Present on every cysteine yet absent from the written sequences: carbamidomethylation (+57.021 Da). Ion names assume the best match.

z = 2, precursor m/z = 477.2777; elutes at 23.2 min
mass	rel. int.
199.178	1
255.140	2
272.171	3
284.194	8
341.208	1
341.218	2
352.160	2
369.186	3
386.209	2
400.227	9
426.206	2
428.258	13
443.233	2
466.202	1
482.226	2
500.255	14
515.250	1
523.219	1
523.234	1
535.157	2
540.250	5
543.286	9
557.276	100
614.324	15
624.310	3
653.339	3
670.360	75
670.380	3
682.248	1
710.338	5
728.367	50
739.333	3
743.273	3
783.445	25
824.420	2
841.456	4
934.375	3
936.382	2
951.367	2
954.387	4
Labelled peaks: 386.209 -> y3; 443.233 -> y4; 500.255 -> y5; 557.276 -> y6; 670.360 -> y7; 783.445 -> y8; 284.194 -> b3; 369.186 -> y3-NH3; 426.206 -> y4-NH3; 540.250 -> y6-NH3; 653.339 -> y7-NH3
Hits:
1. AVILGGGPNR (98%)
Modified residues: none
Formula: C41H72N14O12
Monoisotopic mass: 952.5454 Da
Cleavages seen: 6 of 9
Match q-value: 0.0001
Protein's organism: Caulobacter vibrioides
Precursor neutral mass: 952.541 Da
Order taken from the database: A1-V2, P8-R10
Another precursor seems to contribute: LINADGVPR, 2+, precursor 477.77. Ions: 272.171 -> y2; 341.218 -> b3; 428.258 -> y4; 543.286 -> y5; 614.324 -> y6; 728.367 -> y7

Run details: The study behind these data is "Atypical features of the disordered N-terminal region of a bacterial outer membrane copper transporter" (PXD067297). The sample was taken from Caulobacter vibrioides NA1000. Digestion of the proteins employed trypsin. Data were collected on timsTOF Pro.